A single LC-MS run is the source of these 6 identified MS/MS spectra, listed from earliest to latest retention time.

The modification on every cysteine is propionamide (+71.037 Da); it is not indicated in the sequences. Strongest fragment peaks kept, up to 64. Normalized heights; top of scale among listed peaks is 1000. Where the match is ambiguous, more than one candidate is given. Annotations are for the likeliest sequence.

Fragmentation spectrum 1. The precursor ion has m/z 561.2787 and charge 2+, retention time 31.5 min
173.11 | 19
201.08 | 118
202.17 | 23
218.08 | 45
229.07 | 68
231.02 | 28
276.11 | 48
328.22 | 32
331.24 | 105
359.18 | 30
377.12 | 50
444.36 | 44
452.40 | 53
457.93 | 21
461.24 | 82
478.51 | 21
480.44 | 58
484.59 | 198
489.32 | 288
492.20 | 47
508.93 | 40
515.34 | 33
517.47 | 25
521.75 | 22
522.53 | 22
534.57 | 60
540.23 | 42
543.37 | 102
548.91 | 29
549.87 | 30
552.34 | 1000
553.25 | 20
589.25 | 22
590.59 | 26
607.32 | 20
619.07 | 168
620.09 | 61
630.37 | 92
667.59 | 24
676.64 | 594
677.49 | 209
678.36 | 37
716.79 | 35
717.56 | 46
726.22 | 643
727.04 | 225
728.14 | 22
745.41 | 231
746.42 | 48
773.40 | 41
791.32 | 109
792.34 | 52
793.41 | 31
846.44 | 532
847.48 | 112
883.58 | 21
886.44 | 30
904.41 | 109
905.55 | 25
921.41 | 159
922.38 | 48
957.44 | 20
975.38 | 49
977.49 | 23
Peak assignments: 218.08 y2, 331.24 y3, 444.36 y4, 515.34 y5, 630.37 y6, 745.41 y7, 846.44 y8, 977.49 y9, 489.32 y9^2, 276.11 b3, 377.12 b4, 492.20 b5, 607.32 b6, 791.32 b8, 904.41 b9, 975.38 b10, 201.08 y2-NH3, 359.18 b4-H2O, 589.25 b6-H2O, 773.40 b8-H2O, 886.44 b9-H2O, 957.44 b10-H2O, 552.34 precursor-H2O^2, 746.42 y7+i, 792.34 b8+i, 847.48 y8+i, 905.55 b9+i
Ranked matches:
1) SGMTDDAIIAK (0.99)
Theoretical neutral mass: 1120.5434 Da
Observed mass: 1120.543 Da

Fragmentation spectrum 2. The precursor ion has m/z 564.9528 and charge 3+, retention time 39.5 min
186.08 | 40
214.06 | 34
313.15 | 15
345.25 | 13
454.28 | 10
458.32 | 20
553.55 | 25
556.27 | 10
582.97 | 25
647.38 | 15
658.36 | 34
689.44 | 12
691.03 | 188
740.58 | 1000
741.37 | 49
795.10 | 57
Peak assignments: 582.97 y10^2, 691.03 y12^2, 740.58 y13^2, 214.06 b2, 313.15 b3, 658.36 b6-H2O, 186.08 a2
Ranked matches:
1) NVVSEFNVDPTESKK (0.90)
Theoretical neutral mass: 1691.8366 Da
Observed mass: 1691.837 Da

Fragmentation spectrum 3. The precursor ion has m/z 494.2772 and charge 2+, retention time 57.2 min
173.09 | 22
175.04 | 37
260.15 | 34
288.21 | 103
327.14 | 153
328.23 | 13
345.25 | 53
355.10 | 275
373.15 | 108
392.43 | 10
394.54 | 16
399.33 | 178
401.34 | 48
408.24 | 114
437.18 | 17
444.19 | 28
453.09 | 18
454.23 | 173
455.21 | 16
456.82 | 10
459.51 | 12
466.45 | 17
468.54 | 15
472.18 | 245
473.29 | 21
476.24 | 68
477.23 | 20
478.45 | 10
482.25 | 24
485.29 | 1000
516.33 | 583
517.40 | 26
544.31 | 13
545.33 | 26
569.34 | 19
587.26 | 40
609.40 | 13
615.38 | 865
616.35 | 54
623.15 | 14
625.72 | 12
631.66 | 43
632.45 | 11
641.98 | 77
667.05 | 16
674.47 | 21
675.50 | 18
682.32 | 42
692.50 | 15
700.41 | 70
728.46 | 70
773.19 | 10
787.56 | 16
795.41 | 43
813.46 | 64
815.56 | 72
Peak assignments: 175.04 y1, 288.21 y2, 401.34 y3, 516.33 y4, 615.38 y5, 728.46 y6, 815.56 y7, 408.24 y7^2, 173.09 b2, 260.15 b3, 373.15 b4, 472.18 b5, 587.26 b6, 700.41 b7, 813.46 b8, 399.33 y7-H2O^2, 355.10 b4-H2O, 454.23 b5-H2O, 682.32 b7-H2O, 795.41 b8-H2O, 345.25 a4, 485.29 precursor-H2O^2, 455.21 b5-H2O+i, 473.29 b5+i, 517.40 y4+i, 616.35 y5+i
Ranked matches:
1) GDSLVDILR (0.99)
Theoretical neutral mass: 986.5397 Da
Observed mass: 986.540 Da

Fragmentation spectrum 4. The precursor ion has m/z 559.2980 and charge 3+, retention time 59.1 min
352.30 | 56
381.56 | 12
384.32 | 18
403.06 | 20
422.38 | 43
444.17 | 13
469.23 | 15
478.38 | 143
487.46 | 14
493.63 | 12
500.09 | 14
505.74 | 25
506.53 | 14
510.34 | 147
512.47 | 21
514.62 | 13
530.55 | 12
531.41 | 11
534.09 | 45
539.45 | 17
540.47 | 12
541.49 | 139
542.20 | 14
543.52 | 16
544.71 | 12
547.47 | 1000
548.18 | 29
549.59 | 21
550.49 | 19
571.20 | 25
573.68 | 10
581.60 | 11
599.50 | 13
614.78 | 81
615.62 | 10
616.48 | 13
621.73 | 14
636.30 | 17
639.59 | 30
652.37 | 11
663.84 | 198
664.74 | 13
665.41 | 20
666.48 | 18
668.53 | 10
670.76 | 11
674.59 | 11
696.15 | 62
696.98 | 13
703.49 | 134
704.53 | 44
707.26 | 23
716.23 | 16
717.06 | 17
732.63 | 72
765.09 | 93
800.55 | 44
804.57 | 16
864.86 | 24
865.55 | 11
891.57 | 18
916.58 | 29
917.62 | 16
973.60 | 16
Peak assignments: 549.59 y5, 703.49 y7, 352.30 y7^2, 403.06 y8^2, 639.59 y12^2, 512.47 b5, 663.84 b13^2, 478.38 b9-H2O^2, 704.53 y7+i
Ranked matches:
1) QGNVISWSTPGVVGFK (0.90)
Theoretical neutral mass: 1674.8730 Da
Observed mass: 1674.872 Da

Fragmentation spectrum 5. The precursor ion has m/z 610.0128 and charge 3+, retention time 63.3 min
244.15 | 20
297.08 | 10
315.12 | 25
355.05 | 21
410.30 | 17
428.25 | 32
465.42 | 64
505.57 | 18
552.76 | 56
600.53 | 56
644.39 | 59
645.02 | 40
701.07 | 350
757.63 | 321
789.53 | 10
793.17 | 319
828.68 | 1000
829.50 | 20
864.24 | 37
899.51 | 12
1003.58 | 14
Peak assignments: 465.42 y8^2, 644.39 y11^2, 701.07 y12^2, 757.63 y13^2, 793.17 y14^2, 828.68 y15^2, 552.76 y15^3, 864.24 y16^2, 244.15 b3, 315.12 b4, 428.25 b5, 899.51 b9
Ranked matches:
1) TAAAILNMLSEKPEVLK (0.90)
Theoretical neutral mass: 1827.0176 Da
Observed mass: 1827.017 Da

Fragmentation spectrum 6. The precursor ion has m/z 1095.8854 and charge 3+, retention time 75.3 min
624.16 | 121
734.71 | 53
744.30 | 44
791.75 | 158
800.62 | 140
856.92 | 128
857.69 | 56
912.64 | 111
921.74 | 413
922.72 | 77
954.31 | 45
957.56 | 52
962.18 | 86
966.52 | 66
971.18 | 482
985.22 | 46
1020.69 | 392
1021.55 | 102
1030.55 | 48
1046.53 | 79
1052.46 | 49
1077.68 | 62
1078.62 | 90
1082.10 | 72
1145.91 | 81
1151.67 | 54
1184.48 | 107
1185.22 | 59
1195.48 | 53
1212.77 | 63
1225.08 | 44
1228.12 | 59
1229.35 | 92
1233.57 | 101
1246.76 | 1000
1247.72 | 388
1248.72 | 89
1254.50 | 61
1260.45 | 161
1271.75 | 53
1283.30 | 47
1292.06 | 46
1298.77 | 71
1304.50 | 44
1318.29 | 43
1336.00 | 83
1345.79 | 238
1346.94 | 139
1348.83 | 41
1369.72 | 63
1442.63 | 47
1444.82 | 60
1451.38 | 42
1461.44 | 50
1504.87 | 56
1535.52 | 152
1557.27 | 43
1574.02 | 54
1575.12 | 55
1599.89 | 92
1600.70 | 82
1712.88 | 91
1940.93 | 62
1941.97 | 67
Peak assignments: 1246.76 y13, 624.16 y13^2, 1345.79 y14, 1444.82 y15, 1574.02 y16, 1271.75 b10, 1599.89 b13, 800.62 b13^2, 1712.88 b14, 856.92 b14^2, 921.74 b15^2, 1940.93 b16, 971.18 b16^2, 1020.69 b17^2, 1233.57 b21^2, 1318.29 b23^2, 1461.44 b27^2, 1030.55 y11-H2O, 1254.50 b10-NH3, 962.18 b16-H2O^2, 912.64 b15-H2O^2 or y26^3, 1247.72 y13+i, 1346.94 y14+i, 1575.12 y16+i, 1600.70 b13+i, 1941.97 b16+i
Ranked matches:
1) [-17.0265]-QYYNDEVGRYNTLIEVVPTNIVASAAGFAK (0.90)
Theoretical neutral mass: 3284.6354 Da
Observed mass: 3284.634 Da

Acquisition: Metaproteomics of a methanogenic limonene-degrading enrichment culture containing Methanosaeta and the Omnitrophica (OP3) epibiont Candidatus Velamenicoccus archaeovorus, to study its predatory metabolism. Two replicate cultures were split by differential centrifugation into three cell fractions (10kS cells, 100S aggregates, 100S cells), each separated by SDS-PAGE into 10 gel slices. The sample: run type: fraction series; organism: Methanosaeta and Candidatus Velamenicoccus archaeovorus (enrichment culture); material: cells; medium: methanogenic medium with limonene as carbon source; fraction: gel slice 10. enzyme=trypsin. MS instrument: LTQ Orbitrap Velos | fragmentation: CID. Fragment m/z values are accurate only to about 0.5.